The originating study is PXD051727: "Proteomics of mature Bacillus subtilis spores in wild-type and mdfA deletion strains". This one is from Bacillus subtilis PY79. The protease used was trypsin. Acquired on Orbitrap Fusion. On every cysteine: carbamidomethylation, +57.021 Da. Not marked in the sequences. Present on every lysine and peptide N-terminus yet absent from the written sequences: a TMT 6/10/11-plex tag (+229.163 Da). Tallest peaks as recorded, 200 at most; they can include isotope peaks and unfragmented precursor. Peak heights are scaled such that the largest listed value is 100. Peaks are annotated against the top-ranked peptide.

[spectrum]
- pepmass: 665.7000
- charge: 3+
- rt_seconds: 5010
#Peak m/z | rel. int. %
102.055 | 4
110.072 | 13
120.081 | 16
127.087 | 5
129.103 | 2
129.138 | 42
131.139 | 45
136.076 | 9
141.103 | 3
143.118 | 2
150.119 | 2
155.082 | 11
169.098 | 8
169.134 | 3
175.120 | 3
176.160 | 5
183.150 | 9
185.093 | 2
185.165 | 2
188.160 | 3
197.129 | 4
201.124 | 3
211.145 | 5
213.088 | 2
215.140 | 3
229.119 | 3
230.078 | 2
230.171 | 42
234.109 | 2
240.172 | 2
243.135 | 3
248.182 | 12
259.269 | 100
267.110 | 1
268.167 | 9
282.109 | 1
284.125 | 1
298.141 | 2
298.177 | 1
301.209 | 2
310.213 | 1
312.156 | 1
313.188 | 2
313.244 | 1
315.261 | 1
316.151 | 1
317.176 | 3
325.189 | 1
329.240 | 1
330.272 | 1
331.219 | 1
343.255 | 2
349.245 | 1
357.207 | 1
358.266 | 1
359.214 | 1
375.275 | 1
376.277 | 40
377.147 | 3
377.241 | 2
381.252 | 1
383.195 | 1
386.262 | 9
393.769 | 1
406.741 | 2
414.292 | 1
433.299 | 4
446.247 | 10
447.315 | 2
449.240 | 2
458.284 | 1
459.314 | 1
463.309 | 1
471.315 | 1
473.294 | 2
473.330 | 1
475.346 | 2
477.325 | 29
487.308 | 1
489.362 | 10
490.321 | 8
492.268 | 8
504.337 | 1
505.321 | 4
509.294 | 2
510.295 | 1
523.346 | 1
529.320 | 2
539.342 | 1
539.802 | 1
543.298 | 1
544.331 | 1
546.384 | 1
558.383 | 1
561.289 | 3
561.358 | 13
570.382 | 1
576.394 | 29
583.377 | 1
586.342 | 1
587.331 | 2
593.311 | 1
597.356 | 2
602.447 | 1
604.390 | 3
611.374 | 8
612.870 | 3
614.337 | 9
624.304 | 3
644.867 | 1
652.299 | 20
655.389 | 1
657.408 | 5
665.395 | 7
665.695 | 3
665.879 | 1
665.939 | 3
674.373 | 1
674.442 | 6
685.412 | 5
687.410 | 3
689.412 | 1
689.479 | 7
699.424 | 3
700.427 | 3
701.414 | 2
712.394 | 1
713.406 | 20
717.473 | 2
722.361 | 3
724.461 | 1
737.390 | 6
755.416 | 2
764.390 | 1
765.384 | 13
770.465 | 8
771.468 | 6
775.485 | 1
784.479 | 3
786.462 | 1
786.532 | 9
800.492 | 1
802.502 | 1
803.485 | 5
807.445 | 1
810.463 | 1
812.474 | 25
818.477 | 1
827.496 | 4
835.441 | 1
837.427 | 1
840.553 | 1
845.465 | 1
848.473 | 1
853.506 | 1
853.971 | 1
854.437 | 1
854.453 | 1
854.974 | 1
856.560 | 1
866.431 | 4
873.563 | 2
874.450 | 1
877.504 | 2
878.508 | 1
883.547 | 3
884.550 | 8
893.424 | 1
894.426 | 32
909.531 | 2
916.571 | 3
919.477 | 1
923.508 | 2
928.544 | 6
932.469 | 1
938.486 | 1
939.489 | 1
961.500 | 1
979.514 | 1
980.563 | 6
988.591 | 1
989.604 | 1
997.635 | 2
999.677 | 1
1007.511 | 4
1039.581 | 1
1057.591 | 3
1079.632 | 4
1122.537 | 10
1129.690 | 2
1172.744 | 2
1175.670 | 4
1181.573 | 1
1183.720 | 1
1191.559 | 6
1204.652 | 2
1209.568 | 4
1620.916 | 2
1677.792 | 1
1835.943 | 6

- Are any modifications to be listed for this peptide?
  No modification to report.

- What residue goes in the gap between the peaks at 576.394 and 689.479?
  They sit 113.085 apart, and that matches leucine or isoleucine (L/I) (residue mass 113.084).

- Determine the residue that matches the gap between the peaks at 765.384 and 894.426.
  It works out to 129.042, which fits glutamate (E) (residue mass 129.043).

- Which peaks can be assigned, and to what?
  376.28	y1 +K
477.33	y2 +T
576.39	y3 +V
689.48	y4 +L
786.53	y5 +P
393.77	y5²⁺
873.56	y6 +S
988.59	y7 +D
377.24	b1 +F
492.27	b2 +D
652.30	b3 +C
765.38	b4 +I
894.43	b5 +E
1007.51	b6 +I
1122.54	b7 +D
1209.57	b8 +S
358.27	y1-H2O
459.31	y2-H2O
558.38	y3-H2O
1191.56	b8-H2O
349.25	a1
624.30	a3
737.39	a4
866.43	a5
979.51	a6
1181.57	a8
298.14	int IDS-H2O
298.18	int SPL
310.21	int PLV
316.15	int IDS
102.06	imm(E)
120.08	imm(F)
230.17	cleaved tag
129.14	tag reporter
131.14	tag reporter

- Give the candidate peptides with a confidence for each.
  FDCIEIDSPLVTK
Chance of being right: 99%
Not ruled out: none

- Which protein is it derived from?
  Histidinol dehydrogenase (hisD, O34651), residues 51 to 63.

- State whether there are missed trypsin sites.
  No, none.